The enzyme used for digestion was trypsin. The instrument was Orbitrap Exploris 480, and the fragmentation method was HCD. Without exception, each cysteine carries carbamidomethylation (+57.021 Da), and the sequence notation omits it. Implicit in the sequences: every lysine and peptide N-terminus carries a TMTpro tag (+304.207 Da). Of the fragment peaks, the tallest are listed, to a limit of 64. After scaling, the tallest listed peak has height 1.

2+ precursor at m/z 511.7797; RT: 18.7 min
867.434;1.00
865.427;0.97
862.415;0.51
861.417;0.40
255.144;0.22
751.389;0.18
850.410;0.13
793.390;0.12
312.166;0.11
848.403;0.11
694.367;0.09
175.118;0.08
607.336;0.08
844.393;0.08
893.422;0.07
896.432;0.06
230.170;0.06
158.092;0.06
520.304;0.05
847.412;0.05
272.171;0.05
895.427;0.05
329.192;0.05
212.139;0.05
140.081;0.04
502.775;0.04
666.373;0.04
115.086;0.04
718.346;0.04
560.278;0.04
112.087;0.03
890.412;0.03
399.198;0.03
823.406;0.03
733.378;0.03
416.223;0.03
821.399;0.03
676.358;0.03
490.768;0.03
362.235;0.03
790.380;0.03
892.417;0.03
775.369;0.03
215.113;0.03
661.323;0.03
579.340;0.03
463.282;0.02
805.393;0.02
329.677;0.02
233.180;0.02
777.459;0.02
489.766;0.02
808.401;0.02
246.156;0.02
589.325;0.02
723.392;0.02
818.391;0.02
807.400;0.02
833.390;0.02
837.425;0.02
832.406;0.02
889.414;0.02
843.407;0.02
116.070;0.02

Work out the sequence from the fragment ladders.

The precursor, m/z 511.7797 with charge state 2+, has neutral mass 1021.545 Da.

Stepping through the y ions from the C-terminus, beginning from water plus a proton (19.018):
y1 175.118: +156.100 = R
y2 272.171: +97.053 = P
y3 329.192: +57.021 = G
y4 416.223: +87.031 = S
y6 560.278: +144.055 = possibly G + S (order not shown)
y7 661.323: +101.045 = T
End of the y ladder to MH+: 361.23 = G with the terminal +304.21

b ions: N-terminus first, starting mass one proton (1.007):
b1 362.235: +361.228 = G with the terminal +304.21
b2 463.282: +101.047 = T
b3 520.304: +57.022 = G
b4 607.336: +87.032 = S
b5 694.367: +87.031 = S
b6 751.389: +57.022 = G
From the last b ion to the whole peptide (MH+, less water): 253.15 = possibly P + R (order not shown)

GTGSSGPR is the matched peptide, and its calculated mass is 1021.548 Da.

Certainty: 99%
Explained peaks: y1 (175.12); y2 (272.17); y3 (329.19); y4 (416.22); y6 (560.28); y7 (661.32); b1 (362.24); b2 (463.28); b3 (520.30); b4 (607.34); b5 (694.37); b6 (751.39); y1-NH3 (158.09); y2-NH3 (255.14); y3-NH3 (312.17); y4-NH3 (399.20); b4-H2O (589.33); b5-H2O (676.36); b6-H2O (733.38); a4 (579.34); a5 (666.37); a6 (723.39); parent-H2O^2 (502.78); Imm-R-NH3 (112.09)